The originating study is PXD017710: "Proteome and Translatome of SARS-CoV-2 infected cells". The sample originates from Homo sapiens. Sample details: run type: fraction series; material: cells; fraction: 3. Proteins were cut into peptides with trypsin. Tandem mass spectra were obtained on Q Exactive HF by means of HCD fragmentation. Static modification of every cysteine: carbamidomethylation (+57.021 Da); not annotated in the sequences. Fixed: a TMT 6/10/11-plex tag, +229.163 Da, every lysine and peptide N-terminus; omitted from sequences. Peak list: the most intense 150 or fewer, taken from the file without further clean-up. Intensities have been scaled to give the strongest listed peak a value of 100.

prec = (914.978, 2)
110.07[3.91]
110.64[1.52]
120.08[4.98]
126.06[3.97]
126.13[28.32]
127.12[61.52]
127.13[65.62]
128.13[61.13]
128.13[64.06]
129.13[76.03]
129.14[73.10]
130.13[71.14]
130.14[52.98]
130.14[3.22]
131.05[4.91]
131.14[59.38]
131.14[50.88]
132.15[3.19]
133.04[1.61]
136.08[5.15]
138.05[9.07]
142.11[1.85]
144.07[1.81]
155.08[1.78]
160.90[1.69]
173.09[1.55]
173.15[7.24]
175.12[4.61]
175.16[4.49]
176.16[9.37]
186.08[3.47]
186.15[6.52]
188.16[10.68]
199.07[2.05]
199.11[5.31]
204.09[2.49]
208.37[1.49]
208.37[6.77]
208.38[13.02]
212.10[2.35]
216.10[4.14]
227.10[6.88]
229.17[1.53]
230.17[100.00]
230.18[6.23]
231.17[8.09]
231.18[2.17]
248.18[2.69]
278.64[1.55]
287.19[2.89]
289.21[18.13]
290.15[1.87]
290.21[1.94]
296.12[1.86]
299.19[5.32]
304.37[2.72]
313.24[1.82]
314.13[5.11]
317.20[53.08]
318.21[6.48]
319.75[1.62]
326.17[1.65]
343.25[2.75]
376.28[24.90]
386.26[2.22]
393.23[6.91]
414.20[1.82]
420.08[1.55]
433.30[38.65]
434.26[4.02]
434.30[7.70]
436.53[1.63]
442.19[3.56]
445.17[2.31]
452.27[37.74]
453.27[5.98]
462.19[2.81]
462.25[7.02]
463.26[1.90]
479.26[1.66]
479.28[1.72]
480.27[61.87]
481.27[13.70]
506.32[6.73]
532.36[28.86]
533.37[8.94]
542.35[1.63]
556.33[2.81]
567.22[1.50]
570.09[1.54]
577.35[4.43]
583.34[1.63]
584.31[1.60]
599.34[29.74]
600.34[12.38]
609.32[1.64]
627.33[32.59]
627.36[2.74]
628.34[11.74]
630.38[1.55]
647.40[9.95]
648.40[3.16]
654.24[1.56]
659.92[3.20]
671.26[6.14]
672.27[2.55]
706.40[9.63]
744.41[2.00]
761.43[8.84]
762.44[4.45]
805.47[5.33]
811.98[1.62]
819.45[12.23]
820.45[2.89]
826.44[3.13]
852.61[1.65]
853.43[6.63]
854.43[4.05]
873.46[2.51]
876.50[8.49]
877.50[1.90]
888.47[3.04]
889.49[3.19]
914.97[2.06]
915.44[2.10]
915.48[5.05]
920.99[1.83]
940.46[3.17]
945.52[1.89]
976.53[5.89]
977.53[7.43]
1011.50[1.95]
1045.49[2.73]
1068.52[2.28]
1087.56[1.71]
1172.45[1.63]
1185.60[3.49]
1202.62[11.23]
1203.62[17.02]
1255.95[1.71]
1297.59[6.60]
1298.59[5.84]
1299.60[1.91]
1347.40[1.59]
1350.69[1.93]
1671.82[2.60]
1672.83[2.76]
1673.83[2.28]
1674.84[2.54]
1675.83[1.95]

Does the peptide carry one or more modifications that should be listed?
No, nothing to report.

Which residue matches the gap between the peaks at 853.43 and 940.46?
The separation is 87.03, consistent with serine (S) at residue mass 87.03.

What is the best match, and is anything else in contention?
SYFPESQNDVGK
Estimated probability: 99%

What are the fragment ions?
- 120.08: immonium F
- 126.13: reporter
- 127.12: reporter
- 127.13: reporter
- 128.13: reporter
- 128.13: reporter
- 129.13: reporter
- 129.14: reporter
- 130.13: reporter
- 130.14: reporter
- 130.14: reporter
- 131.14: reporter
- 131.14: reporter
- 132.15: reporter isotope
- 136.08: immonium Y
- 199.11: int PE-28
- 216.10: int SQ
- 227.10: int PE
- 230.17: tag ion
- 231.17: tag ion isotope
- 289.21: a1
- 290.21: a1 isotope
- 296.12: int PES-18
- 314.13: int PES
- 317.20: b1
- 318.21: b1 isotope
- 376.28: y1
- 433.30: y2
- 434.30: y2 isotope
- 442.19: int PESQ
- 445.17: int SQND
- 452.27: a2
- 453.27: a2 isotope
- 462.25: b2-18
- 463.26: b2-18 isotope
- 480.27: b2
- 481.27: b2 isotope
- 532.36: y3
- 533.37: y3 isotope
- 599.34: a3
- 600.34: a3 isotope
- 609.32: b3-18
- 627.33: b3
- 628.34: b3 isotope
- 671.26: int PESQND
- 672.27: int PESQND isotope
- 744.41: y5-17
- 761.43: y5
- 762.44: y5 isotope
- 853.43: b5
- 854.43: b5 isotope
- 889.49: y6
- 914.97: precursor^2+
- 940.46: b6
- 976.53: y7
- 1068.52: b7
- 1087.56: y8-18
- 1185.60: y9-17
- 1202.62: y9
- 1297.59: b9
- 1298.59: b9 isotope
- 1299.60: b9 2nd isotope

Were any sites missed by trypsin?
No site was missed.

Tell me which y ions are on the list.
y1, y2, y3, y5, y6, y7 and y9.